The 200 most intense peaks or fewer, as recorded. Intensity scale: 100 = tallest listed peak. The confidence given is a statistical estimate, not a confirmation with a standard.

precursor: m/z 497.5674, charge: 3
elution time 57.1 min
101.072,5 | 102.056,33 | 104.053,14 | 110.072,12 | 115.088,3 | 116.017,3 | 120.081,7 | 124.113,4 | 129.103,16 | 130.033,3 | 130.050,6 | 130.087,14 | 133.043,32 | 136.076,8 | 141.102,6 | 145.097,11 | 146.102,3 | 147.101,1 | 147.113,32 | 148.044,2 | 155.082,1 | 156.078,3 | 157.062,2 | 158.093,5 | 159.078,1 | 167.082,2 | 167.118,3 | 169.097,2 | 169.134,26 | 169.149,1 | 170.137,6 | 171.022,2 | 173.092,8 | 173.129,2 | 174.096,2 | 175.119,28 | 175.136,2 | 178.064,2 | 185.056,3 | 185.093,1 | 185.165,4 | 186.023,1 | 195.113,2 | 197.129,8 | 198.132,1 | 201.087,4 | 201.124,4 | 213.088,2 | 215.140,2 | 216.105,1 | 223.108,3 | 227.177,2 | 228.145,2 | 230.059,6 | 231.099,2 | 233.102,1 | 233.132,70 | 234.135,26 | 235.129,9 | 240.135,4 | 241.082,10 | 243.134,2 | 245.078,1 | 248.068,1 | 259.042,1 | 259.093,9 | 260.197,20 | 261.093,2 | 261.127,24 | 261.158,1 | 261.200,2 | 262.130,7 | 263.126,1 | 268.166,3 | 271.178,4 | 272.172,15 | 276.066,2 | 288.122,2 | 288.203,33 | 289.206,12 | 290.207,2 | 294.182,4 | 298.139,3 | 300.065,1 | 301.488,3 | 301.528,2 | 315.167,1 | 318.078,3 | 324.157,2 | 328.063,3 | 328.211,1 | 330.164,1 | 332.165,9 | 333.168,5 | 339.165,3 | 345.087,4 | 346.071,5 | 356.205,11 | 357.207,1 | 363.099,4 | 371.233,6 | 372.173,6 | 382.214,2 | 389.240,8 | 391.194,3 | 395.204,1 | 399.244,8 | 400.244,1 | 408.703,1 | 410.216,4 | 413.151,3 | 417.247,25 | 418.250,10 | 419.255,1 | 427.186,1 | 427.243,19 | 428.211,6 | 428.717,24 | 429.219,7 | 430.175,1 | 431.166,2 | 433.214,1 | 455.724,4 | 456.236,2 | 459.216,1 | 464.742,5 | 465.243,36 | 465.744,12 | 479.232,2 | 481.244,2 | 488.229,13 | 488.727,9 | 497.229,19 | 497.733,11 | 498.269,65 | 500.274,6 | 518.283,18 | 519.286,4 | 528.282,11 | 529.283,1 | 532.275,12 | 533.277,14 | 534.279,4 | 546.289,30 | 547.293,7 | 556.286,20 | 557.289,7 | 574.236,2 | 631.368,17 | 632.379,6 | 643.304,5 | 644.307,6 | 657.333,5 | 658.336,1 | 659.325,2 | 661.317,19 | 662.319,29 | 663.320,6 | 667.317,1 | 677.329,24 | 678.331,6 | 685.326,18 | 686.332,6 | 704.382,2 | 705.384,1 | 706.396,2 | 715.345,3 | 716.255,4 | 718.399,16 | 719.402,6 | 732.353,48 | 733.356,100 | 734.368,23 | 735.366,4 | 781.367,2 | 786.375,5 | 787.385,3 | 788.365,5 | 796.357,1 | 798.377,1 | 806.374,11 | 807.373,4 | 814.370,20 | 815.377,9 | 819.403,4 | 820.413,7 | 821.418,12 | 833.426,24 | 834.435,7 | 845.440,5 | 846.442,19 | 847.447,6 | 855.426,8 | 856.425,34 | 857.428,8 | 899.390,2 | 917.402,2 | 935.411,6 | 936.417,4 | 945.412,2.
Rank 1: RAQAEEEMEEIR (99%)
Explained intensity: 25%
Bonds covered: 10 of 11
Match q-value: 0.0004
Measured neutral mass: 1489.680 Da
Order not fixed by the main ion series: R1-A2
Peaks accounted for:
  175.119 y1
  288.203 y2
  417.247 y3
  546.289 y4
  677.329 y5
  339.165 y5^2
  806.374 y6
  935.411 y7
  228.145 b2
  356.205 b3
  427.243 b4
  556.286 b5
  685.326 b6
  814.370 b7
  945.412 b8
  158.093 y1-17
  271.178 y2-17
  528.282 y4-18
  659.325 y5-18
  330.164 y5-18^2
  788.365 y6-18
  917.402 y7-18
  410.216 b4-17
  667.317 b6-18
  796.357 b7-18
  328.211 a3
  399.244 a4
  657.333 a6
  786.375 a7
  101.072 imm Q
  102.056 imm E
  104.053 imm M
  289.206 y2+i
  290.207 y2+2i
  357.207 b3+i
  400.244 a4+i
  418.250 y3+i
  419.255 y3+2i
  529.283 y4-18+i
  547.293 y4+i
  557.289 b5+i
  658.336 a6+i
  678.331 y5+i
  686.332 b6+i
  787.385 a7+i
  807.373 y6+i
  815.377 b7+i
  936.417 y7+i

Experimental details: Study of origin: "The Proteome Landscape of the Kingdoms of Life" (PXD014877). Conditions of this sample: organism: Gallus gallus; fraction: high-pH fraction 7. Proteins were digested with trypsin. Fragmentation was carried out by HCD, with Q Exactive as the instrument.